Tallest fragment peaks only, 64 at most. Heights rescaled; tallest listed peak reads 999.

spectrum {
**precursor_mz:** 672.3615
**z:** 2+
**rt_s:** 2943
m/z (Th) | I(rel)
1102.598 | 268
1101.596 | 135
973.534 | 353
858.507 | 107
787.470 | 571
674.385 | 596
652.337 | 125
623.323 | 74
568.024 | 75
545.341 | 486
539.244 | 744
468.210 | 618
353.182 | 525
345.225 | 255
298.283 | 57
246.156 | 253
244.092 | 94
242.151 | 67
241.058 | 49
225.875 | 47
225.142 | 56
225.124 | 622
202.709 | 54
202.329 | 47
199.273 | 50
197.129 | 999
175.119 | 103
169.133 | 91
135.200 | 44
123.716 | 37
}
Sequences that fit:
  [Acetyl]-TVQDALESLVAR (0.99)
Mods: acetylation on the N-terminus
Chemical formula: C57H98N16O21
Theoretical neutral mass: 1342.7092 Da
Error: -0.6 ppm
Source protein: Ubiquitin carboxyl-terminal hydrolase 10 (USP10, Q14694)
Order not shown by the fragments: T1-V2, S8-L9
Identified fragments: y1 (175.119) | y2 (246.156) | y3 (345.225) | y5 (545.341) | y6 (674.385) | y7 (787.470) | y8 (858.507) | y9 (973.534) | y10 (1101.596) | b2-H2O (225.124) | b3-H2O (353.182) | b4-H2O (468.210) | b5-H2O (539.244) | b6-H2O (652.337) | int(QD) (244.092)

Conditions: The sample was taken from Homo sapiens. Proteolysis: trypsin. The fragments were produced by HCD.